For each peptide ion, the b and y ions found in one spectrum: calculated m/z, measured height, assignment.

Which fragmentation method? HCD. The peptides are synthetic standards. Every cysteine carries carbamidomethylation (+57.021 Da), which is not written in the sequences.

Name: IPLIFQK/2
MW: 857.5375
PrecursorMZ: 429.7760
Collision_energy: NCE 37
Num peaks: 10
147.113 21 y1
211.144 100 b2
275.171 30 y2
324.228 46 b3
373.234 18 y6(2+)
422.240 69 y3
437.312 1 b4
535.324 52 y4
648.408 39 y5
745.461 14 y6

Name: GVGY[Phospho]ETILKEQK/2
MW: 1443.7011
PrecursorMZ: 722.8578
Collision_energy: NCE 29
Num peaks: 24
147.113 10 y1
157.097 10 b2
214.119 6 b3
275.171 16 y2
404.214 13 y3
457.148 13 b4
494.787 2 y8(2+)
532.309 32 y4
586.191 6 b5
616.302 10 y9(2+)
644.813 100 y10(2+)
645.393 40 y5
687.239 6 b6
694.347 10 y11(2+)
758.477 18 y6
800.323 10 b7
859.525 23 y7
913.407 7 b8
988.567 20 y8
1041.502 3 b9
1170.544 11 b10
1231.597 4 y9
1288.618 27 y10
1298.603 10 b11

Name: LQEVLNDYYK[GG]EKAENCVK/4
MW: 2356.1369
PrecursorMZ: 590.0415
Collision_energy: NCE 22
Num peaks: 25
136.075 31 immonium Y
147.113 4 y1
242.150 50 b2
371.193 14 b3
470.261 29 b4
515.917 9 y11(3+)
520.255 10 y4
554.259 7 y12(3+)
583.345 14 b5
592.274 15 y13(3+)
610.309 16 y9(2+)
629.968 12 y14(3+)
649.297 11 y5
662.991 11 y15(3+)
691.840 100 y10(2+)
697.388 5 b6
706.005 47 y16(3+)
720.334 18 y6
737.684 6 b17(3+)
748.692 16 y17(3+)
773.372 37 y11(2+)
812.415 29 b7
830.885 43 y12(2+)
887.907 42 y13(2+)
944.449 25 y14(2+)

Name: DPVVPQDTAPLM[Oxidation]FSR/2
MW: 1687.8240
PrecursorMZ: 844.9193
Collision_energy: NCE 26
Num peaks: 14
213.087 3 b2
312.155 61 b3
411.224 33 b4
639.811 55 y11(2+)
689.345 11 y12(2+)
766.392 7 y6
787.406 1 y14(2+)
837.429 2 y7
852.410 1 b8
938.476 4 y8
1053.503 5 y9
1181.562 2 y10
1278.615 100 y11
1377.683 5 y12

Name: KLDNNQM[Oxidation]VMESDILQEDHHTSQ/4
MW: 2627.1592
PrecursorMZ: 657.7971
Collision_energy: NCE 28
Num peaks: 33
147.076 54 y1
234.108 19 y2
242.186 12 b2
293.153 26 b5(2+)
335.156 5 y3
357.182 36 b6(2+)
427.175 6 y7(2+)
430.700 69 b7(2+)
471.256 10 b4
472.215 12 y4
480.234 6 b8(2+)
491.205 6 y8(2+)
547.747 18 y9(2+)
557.242 6 y14(3+)
585.299 15 b5
604.289 13 y10(2+)
609.274 19 y5
610.276 8 b10(2+)
639.277 6 y16(3+)
661.802 12 y11(2+)
705.318 63 y12(2+)
713.358 94 b6
724.301 22 y6
769.840 80 y13(2+)
835.360 100 y14(2+)
853.344 29 y7
860.393 33 b7
884.894 40 y15(2+)
958.412 18 y16(2+)
959.461 18 b8
981.402 28 y8
1094.486 30 y9
1207.570 4 y10

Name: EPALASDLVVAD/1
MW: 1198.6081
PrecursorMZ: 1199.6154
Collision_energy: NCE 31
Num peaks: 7
298.140 25 b3
411.224 33 b4
482.261 57 b5
569.293 16 b6
684.320 57 b7
797.404 100 b8
896.472 69 b9